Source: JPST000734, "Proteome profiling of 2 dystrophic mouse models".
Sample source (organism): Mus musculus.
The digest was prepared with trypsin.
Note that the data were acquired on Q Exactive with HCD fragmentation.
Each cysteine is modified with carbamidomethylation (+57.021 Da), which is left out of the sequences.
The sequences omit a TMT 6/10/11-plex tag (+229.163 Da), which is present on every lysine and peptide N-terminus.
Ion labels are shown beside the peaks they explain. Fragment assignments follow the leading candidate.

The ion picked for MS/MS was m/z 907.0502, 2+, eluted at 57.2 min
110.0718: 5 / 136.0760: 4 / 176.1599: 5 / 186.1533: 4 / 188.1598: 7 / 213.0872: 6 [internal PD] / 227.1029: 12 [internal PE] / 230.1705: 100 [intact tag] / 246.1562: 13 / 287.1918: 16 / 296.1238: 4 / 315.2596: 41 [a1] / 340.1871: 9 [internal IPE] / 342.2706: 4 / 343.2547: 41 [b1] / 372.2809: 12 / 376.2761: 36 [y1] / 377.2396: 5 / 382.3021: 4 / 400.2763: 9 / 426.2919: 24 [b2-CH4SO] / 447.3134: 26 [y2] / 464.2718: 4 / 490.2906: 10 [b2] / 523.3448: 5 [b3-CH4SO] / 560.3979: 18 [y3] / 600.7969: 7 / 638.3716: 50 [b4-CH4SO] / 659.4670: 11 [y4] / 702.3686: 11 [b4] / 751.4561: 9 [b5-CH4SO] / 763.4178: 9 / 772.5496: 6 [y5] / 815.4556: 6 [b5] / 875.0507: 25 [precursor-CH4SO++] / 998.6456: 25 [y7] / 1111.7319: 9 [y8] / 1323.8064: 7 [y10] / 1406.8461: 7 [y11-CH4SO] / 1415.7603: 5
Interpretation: IM[+15.9949]PDIPEIVLAK, confident
Chemical formula: C78[13C]8H147N15[15N]2O22S; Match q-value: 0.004; Source protein: Nebulin (Neb, A0A571BF58); Neutral mass: 1812.086 Da; Order not fixed by the main ion series: P3-D4, P6-E7